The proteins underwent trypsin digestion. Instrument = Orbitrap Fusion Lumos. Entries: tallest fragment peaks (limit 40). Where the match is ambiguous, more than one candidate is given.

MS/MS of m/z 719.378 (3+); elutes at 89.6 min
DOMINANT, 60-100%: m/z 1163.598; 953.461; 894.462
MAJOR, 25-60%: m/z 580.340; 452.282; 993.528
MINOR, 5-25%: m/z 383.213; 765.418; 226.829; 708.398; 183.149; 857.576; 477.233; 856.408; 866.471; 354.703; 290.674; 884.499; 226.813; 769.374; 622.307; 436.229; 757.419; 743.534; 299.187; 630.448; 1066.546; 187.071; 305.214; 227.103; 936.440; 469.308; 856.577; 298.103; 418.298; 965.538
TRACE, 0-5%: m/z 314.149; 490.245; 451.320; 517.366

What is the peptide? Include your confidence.
- (+304.21)-FQQGEVPLPSFWGGFR | confident, 99%

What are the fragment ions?
1163.598 [y(10)], 953.461 [y(8)], 894.462 [b(5)], 580.340 [b(2)], 452.282 [b(1)], 993.528 [b(6)], 765.418 [b(4)], 708.398 [b(3)], 477.233 [y(8)++], 856.408 [y(7)], 866.471 [a(5)], 769.374 [y(6)], 622.307 [y(5)], 436.229 [y(4)], 1066.546 [y(9)], 187.071 [GE internal], 305.214 [tag ion], 936.440 [y(8)-NH3], 965.538 [a(6)]